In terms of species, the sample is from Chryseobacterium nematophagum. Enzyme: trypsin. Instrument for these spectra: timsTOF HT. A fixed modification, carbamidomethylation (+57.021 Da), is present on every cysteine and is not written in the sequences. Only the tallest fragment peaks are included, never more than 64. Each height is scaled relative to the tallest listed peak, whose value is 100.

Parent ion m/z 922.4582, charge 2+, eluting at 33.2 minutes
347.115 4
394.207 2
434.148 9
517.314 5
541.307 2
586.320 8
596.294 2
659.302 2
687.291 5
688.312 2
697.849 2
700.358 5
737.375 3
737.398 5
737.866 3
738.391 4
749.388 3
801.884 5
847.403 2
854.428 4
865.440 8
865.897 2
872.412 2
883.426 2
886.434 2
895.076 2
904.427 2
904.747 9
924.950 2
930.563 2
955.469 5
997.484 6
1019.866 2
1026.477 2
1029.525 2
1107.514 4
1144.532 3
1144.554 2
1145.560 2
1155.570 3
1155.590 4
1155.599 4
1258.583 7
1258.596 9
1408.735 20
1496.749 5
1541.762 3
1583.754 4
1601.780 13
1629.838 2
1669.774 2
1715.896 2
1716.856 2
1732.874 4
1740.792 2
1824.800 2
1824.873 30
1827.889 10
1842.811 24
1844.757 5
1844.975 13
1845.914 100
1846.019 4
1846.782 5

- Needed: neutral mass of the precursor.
  1842.902 Da, i.e. (m/z − 1.00728) × 2.

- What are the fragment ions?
  y4 517.314, b5 586.320, b6 700.358, y12++ 737.375, y6 737.398, y14++ 865.897, y8 997.484, b9 1107.514, y9 1144.554, y9 M+1 1145.560, y10 1258.583, y13-H2O 1583.754, y13 1601.780, b14 1669.774

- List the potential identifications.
  - IEQSKNFMEGYQTLR, probability 99%

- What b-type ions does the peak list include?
  b5, b6, b9 and b14.

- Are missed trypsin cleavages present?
  1 left uncut: after K5.